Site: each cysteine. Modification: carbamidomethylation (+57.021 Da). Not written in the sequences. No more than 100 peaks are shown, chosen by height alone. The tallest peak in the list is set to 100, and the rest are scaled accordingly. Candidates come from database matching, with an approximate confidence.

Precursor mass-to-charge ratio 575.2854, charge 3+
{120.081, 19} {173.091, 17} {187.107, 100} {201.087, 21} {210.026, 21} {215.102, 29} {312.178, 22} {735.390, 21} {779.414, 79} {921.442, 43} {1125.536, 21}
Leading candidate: DVIAEAGFGEYFIHR
ID confidence: fairly high
Other contenders: none in contention
Modifications: none
Elemental formula: C80H114N20O23
Theoretical neutral mass: 1722.8366 Da
Bonds covered: 5 of 14
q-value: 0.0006
Species: Amycolatopsis mediterranei
Identified fragments: {"187.11": "a2", "921.44": "y7", "215.10": "b2", "312.18": "y2", "735.39": "y5", "201.09": "internal AE", "1125.54": "y9", "120.08": "F immonium", "173.09": "internal AE-CO"}

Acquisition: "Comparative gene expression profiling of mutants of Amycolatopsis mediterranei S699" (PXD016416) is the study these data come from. Species: Amycolatopsis mediterranei S699. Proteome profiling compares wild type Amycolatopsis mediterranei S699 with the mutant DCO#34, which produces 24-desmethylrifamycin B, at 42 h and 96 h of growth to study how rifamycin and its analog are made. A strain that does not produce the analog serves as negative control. Sample details: material: cells. Protease: trypsin. The data come from Q Exactive.